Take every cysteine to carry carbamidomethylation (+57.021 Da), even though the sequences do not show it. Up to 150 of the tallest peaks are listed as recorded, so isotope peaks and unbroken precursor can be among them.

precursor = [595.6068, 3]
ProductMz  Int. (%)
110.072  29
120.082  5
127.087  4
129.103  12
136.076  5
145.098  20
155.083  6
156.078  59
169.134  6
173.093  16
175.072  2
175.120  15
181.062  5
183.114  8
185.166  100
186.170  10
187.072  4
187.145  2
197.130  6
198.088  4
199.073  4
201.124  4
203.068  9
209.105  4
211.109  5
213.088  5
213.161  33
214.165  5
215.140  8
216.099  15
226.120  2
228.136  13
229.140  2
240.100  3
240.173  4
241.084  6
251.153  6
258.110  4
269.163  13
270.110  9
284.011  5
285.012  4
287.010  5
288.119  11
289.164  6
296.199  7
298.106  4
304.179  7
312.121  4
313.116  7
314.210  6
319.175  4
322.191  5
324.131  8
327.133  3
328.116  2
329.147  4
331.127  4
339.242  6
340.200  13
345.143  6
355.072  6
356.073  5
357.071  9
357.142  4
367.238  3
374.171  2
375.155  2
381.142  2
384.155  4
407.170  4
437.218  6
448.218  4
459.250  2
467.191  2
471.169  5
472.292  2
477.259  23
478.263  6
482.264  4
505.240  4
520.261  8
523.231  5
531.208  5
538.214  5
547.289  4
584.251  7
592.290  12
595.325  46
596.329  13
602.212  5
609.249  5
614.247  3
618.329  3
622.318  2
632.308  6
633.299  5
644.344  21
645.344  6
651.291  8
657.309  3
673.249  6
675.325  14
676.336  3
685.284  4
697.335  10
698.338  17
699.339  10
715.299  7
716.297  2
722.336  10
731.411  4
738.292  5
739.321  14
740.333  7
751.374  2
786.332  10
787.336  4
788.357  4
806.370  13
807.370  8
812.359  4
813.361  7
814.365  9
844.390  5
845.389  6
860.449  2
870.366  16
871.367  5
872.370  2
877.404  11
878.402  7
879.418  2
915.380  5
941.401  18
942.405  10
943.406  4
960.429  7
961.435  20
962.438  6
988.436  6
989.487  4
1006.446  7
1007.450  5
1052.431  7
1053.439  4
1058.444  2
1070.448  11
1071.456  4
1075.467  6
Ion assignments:
m/z 156.08: y1
m/z 269.16: y2
m/z 340.20: y3
m/z 477.26: y4
m/z 592.29: y5
m/z 739.32: y6
m/z 870.37: y7
m/z 941.40: y8
m/z 1070.45: y9
m/z 213.16: b2
m/z 314.21: b3
m/z 251.15: y2-H2O
m/z 322.19: y3-H2O
m/z 459.25: y4-H2O
m/z 675.33: y6-CH4SO
m/z 877.40: y8-CH4SO
m/z 1006.45: y9-CH4SO
m/z 1052.43: y9-H2O
m/z 296.20: b3-H2O
m/z 367.24: b4-H2O
m/z 482.26: b5-H2O
m/z 698.34: b7-NH3
m/z 806.37: b15-H2O^2+
m/z 185.17: a2
m/z 145.10: internal TA-CO
m/z 155.08: internal TA-H2O
m/z 173.09: internal TA
m/z 175.07: internal DS-CO
m/z 187.07: internal AD
m/z 187.15: internal LT-CO
m/z 197.13: internal LT-H2O
m/z 198.09: internal SQ-H2O
m/z 203.07: internal DS
m/z 209.11: internal HA
m/z 215.14: internal LT
m/z 216.10: internal SQ
m/z 240.10: internal QE-H2O
m/z 258.11: internal QE
m/z 270.11: internal TAD-H2O
m/z 288.12: internal TAD
m/z 313.12: internal DSQ-H2O
m/z 324.13: internal DHA
m/z 327.13: internal SQE-H2O
m/z 329.15: internal QEA
m/z 331.13: internal DSQ
m/z 345.14: internal SQE
m/z 375.16: internal TADS
m/z 437.22: internal DHAL
m/z 471.17: internal M[Oxidation]DHA
m/z 110.07: imm(H)
m/z 186.17: a2 isotope
m/z 214.17: b2 isotope
m/z 478.26: y4 isotope
m/z 699.34: b7-NH3 isotope
m/z 871.37: y7 isotope
m/z 872.37: y7 2nd isotope
m/z 878.40: y8-CH4SO isotope
m/z 942.41: y8 isotope
m/z 943.41: y8 2nd isotope
m/z 1007.45: y9-CH4SO isotope
m/z 1053.44: y9-H2O isotope
m/z 1071.46: y9 isotope
Rank 1: VLTADSQEAMM[Oxidation]DHALH
ID confidence: strong
Elemental formula: C73H117N21O27S2
Calculated monoisotopic mass: 1783.7869 Da
Protein: Amyloid-beta A4 precursor protein-binding family A member 3 (APBA3, O96018)
Observed mass: 1783.799 Da
Order taken from the database: V1-L2, A4-Q7

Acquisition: The material is from Homo sapiens. Note that fragmentation was by HCD.